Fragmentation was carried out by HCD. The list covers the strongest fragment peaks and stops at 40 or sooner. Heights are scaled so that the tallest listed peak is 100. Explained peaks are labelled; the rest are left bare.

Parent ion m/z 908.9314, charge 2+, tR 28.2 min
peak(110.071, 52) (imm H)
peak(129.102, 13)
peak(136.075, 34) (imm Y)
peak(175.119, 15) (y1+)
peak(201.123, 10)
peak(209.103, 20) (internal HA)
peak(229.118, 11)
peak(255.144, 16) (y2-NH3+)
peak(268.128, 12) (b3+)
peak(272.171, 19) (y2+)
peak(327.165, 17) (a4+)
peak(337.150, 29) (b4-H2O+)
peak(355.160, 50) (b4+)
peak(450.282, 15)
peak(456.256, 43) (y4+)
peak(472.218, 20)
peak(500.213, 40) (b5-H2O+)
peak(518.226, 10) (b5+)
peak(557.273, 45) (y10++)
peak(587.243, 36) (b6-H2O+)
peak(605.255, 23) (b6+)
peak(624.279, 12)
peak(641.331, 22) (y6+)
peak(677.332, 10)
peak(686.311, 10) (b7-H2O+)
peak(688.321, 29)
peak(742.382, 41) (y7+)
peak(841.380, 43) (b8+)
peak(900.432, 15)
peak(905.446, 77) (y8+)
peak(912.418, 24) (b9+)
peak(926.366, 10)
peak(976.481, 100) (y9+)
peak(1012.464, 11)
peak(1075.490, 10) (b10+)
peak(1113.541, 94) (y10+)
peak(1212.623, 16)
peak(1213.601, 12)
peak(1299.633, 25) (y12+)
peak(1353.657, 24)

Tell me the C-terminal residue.
Arginine, symbol R.

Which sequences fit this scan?
[-17.0265]-QGVSYSVHAYTGQPSPR
Confidence: near certain, 99%
Not ruled out: -

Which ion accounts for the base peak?
Peak at m/z 976.481, assigned y9+: the last 9 residues (AYTGQPSPR), charge 1+.